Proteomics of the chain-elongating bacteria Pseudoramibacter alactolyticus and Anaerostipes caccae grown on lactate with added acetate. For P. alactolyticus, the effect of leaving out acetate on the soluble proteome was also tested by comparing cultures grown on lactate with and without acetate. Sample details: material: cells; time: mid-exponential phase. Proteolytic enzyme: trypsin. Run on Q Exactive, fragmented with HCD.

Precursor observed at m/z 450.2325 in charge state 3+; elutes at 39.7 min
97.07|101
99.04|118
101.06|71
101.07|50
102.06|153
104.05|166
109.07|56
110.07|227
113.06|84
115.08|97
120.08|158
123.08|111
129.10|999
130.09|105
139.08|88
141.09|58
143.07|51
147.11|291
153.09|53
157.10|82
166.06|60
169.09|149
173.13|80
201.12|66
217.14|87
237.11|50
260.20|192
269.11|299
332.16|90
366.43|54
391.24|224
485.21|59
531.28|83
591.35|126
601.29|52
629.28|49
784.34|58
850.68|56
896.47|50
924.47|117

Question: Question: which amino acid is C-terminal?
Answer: Lysine, symbol K.

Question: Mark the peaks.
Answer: 147.11 (y(1)), 260.20 (y(2)), 391.24 (y(3)), 591.35 (y(5)), 924.47 (y(8)), 531.28 (y(9)++), 157.10 (b(2)), 629.28 (b(6)), 130.09 (y(1)-NH3), 129.10 (a(2)), 601.29 (a(6)), 173.13 (int. SI-CO), 201.12 (int. SI), 269.11 (int. MH), 332.16 (int. SIM), 102.06 (imm E), 104.05 (imm M), 110.07 (imm H), 120.08 (imm F)

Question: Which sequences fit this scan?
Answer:
- GVMHGFESIMLK, probability 99%

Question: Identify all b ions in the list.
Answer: b2 and b6.